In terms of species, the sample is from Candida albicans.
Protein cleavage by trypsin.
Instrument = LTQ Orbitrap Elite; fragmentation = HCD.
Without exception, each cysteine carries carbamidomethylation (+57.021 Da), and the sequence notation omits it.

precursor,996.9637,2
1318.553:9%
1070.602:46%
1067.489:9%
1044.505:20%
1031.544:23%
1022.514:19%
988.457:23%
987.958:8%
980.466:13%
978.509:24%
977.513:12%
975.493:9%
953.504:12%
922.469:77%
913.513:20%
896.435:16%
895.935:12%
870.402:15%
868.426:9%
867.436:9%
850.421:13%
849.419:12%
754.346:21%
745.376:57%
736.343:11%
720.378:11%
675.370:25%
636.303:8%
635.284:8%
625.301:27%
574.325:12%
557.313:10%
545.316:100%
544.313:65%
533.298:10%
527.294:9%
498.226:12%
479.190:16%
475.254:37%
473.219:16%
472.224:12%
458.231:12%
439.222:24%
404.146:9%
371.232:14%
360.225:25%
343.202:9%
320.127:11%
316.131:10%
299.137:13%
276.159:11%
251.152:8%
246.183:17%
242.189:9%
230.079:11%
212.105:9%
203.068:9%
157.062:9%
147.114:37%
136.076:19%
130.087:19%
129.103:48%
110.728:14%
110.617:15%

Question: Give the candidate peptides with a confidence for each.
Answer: SDNSSDNNKNELTVDNVK
Confidence: very high, 99%
Competing matches: none

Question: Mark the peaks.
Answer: y1 +K = 147.114, y2 +V = 246.183, y3 +N = 360.225, y4 +D = 475.254, y5 +V = 574.325, y6 +T = 675.370, y9 +NEL = 1031.544, y16(2+) = 895.935, b2 +SD = 203.068, b4 +NS = 404.146, b12 = 1318.553, y1-18 = 129.103, y1-17 = 130.087, y3-17 = 343.202, y4-17 = 458.231, p-18(2+) = 987.958, p-17(2+) = 988.457, y16(2+)+i = 896.435

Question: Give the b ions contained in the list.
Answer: b2, b4 and b12.

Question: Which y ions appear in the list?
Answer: y1, y2, y3, y4, y5, y6, y9 and y16.

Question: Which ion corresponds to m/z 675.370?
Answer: The identity of the m/z 675.370 peak is y6: the last 6 residues (TVDNVK), charge 1+.